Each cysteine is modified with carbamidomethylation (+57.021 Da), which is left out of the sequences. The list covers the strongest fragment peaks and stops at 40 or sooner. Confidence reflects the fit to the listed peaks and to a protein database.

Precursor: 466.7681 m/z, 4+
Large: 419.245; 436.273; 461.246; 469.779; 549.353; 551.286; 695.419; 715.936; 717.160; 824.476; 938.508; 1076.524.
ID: KVHAILTYNEANHLIK (prob. 90%)
PTMs: none; Molecular formula: C85H138N24O23; Intensity explained: 76%; Cleavages seen: 6 of 15; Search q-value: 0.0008
Fragment assignments:
b4-NH3 419.245
b4 436.273
y8-NH3^2+ 461.246
b5 549.353
y9^2+ 551.286
y6 695.419
y7 824.476
y8 938.508

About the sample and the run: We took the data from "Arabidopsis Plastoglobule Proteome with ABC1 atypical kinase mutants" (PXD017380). Sample: Arabidopsis thaliana. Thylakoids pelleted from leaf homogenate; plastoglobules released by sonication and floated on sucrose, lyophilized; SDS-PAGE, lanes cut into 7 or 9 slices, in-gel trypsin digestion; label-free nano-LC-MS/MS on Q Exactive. Enzymatic digestion was performed using trypsin. The spectra were recorded on Q Exactive.